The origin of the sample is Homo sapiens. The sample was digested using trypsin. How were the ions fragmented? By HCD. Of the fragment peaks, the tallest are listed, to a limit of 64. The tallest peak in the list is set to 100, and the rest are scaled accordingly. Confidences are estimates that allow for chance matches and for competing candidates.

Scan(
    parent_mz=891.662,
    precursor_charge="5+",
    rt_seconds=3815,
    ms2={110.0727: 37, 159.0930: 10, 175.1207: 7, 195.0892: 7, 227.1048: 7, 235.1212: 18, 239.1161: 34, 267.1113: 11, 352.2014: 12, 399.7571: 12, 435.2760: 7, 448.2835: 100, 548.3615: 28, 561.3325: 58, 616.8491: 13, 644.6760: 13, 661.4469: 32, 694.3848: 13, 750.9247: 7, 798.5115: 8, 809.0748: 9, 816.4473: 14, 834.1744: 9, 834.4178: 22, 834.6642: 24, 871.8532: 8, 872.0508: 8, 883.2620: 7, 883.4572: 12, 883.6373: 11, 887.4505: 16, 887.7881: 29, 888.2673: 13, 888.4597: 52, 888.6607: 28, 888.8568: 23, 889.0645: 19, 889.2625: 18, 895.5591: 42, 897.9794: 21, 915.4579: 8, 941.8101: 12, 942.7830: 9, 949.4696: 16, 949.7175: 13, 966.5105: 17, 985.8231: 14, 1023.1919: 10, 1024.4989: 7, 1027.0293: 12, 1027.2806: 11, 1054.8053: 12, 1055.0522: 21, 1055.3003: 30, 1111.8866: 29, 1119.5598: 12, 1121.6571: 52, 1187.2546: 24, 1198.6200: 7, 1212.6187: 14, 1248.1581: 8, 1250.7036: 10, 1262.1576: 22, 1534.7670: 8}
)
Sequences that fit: {"THLMSEEEWRRLGVQQSLGWVHYMIHEPEPHILLFR": "fairly high, 90%"}
Elemental formula: C203H305N57O53S2
Cleavages seen: 17 of 35
Protein: Cyclin-dependent kinases regulatory subunit 2 (CKS2, P33552)
Residues: 35-70
Precursor neutral mass: 4453.274 Da
Assigned peaks:
  175.1207 y1
  435.2760 y3
  548.3615 y4
  661.4469 y5
  798.5115 y6
  399.7571 y6++
  895.5591 y7
  448.2835 y7++
  1121.6571 y9
  561.3325 y9++
  1250.7036 y10
  694.3848 y11++
  750.9247 y12++
  816.4473 y13++
  897.9794 y14++
  966.5105 y15++
  644.6760 y15+++
  239.1161 b2
  352.2014 b3
  1119.5598 b19++
  1212.6187 b20++
  887.4505 b22+++
  941.8101 b23+++
  1023.1919 b25+++
  1111.8866 b27+++
  1187.2546 b29+++
  616.8491 y10-H2O++
  227.1048 int EP
  235.1212 int PH
  267.1113 int HE
  110.0727 imm(H)
  159.0930 imm(W)
  887.7881 b22+++ isotope